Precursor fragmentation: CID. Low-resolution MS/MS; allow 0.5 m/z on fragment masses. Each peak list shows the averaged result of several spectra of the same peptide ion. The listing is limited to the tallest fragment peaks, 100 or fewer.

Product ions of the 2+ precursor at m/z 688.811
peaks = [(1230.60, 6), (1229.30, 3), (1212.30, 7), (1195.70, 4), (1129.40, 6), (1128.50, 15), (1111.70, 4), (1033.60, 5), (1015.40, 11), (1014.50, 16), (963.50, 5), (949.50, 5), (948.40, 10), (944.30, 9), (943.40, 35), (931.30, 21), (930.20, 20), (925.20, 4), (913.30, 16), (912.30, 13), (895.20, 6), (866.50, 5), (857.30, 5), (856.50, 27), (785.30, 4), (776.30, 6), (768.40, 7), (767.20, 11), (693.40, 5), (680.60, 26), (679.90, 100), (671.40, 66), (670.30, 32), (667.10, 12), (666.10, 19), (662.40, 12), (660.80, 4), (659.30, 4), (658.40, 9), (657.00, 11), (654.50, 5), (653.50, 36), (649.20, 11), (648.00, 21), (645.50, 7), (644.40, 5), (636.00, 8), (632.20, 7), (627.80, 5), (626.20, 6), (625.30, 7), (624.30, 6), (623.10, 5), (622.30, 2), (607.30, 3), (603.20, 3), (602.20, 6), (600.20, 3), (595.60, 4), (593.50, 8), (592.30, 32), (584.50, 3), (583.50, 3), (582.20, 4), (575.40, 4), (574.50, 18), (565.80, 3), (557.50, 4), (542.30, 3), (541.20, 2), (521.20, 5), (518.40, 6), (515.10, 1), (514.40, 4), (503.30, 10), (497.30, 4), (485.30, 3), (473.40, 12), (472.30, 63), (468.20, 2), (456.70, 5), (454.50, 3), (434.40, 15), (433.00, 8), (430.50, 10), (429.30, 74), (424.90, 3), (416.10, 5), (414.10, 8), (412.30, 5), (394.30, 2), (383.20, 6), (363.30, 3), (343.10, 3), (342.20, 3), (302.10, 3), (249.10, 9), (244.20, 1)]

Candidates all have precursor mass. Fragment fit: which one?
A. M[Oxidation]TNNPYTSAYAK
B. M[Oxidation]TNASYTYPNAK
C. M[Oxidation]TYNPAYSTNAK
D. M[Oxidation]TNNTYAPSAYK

B: M[Oxidation]TNASYTYPNAK.

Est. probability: 0.99
Annotated peaks: 249.10: b2, 412.30: y4-NH3, 416.10: b4-H2O, 429.30: y4, 472.30: y8++, 503.30: b5-H2O, 521.20: b5, 592.30: y5, 679.90: precursor-H2O++, 693.40: y6, 785.30: b7, 856.50: y7, 931.30: b8-NH3, 943.40: y8, 944.30: y8 13C, 948.40: b8, 949.50: b8 13C, 1014.50: y9, 1015.40: y9 13C, 1128.50: y10, 1129.40: y10 13C, 1230.60: b11